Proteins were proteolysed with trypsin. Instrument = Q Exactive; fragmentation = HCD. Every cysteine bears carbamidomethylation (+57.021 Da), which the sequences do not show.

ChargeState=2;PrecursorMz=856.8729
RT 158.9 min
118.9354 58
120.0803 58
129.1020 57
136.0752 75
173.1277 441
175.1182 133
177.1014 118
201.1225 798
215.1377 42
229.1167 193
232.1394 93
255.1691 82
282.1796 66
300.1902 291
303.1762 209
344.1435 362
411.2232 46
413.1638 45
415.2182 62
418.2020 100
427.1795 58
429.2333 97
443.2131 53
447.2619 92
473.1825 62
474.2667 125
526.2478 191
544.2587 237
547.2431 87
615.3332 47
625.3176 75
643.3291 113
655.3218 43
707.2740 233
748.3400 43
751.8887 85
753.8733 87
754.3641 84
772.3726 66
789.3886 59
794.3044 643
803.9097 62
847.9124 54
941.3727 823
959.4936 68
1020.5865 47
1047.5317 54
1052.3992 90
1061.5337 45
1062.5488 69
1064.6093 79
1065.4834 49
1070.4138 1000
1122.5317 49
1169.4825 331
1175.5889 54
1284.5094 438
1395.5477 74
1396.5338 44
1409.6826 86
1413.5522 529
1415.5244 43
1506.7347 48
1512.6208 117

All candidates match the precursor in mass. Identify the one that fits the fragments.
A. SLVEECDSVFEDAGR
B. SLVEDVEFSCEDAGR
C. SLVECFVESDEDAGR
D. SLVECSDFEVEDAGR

B
b and y ion matches: 12 for A, 19 for B, 12 for C and 12 for D.

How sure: 99%
Peak annotations: y(9) = 1070.41 | y(8) = 941.37 | b(2) = 201.12 | y(7) = 794.30 | y(12) = 1413.55 | a(2) = 173.13 | y(11) = 1284.51 | int. VED = 344.14 | y(10) = 1169.48 | b(3) = 300.19 | b(5) = 544.26 | y(6) = 707.27 | y(3) = 303.18 | int. VE = 229.12 | b(5)-18 = 526.25 | y(1) = 175.12 | y(13) = 1512.62 | b(6) = 643.33 | y(4) = 418.20 | b(4) = 429.23 | y(2) = 232.14 | y(9)-18 = 1052.40 | y(5) = 547.24 | b(7)-18 = 754.36 | b(6)-18 = 625.32 | y(12)-18 = 1395.55 | b(3)-18 = 282.18 | b(7) = 772.37 | int. EDVE = 473.18 | F immonium = 120.08 | int. VEDV = 443.21 | a(6) = 615.33 | b(4)-18 = 411.22 | y(12)-17 = 1396.53